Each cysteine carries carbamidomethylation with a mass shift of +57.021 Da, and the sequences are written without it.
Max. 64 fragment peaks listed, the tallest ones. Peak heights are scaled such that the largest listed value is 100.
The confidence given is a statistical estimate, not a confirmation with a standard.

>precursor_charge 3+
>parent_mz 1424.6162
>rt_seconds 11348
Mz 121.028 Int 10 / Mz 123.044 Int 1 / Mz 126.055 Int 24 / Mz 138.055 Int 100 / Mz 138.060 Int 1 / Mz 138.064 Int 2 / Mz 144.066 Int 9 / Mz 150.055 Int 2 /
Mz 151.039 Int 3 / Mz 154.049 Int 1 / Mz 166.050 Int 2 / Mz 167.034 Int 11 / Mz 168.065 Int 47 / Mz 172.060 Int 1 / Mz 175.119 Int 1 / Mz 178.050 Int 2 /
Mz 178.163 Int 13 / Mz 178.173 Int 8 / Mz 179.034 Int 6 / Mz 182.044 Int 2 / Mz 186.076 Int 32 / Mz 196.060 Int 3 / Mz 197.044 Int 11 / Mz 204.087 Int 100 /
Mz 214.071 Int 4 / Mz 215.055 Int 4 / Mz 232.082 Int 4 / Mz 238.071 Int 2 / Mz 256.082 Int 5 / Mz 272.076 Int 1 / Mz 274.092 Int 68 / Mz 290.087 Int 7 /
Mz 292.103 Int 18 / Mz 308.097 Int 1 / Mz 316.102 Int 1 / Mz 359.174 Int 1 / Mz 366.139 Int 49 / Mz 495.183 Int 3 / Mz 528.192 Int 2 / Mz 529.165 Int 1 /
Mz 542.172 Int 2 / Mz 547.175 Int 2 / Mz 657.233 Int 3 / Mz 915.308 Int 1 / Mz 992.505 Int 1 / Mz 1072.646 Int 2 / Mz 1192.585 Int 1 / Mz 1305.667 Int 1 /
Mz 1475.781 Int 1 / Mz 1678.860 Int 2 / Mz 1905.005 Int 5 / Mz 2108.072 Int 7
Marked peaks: none made
Match: no reliable match
Measured neutral mass: 4270.827 Da

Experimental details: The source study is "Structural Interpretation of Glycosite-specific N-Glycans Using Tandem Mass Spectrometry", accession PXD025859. Sample details: organism: Mus musculus; material: brain; treatment: untreated; extract: C18 desalting, MAX then HILIC glycopeptide enrichment. Digested with trypsin. Peptides were fragmented with HCD and the spectra were recorded on Orbitrap Fusion Lumos.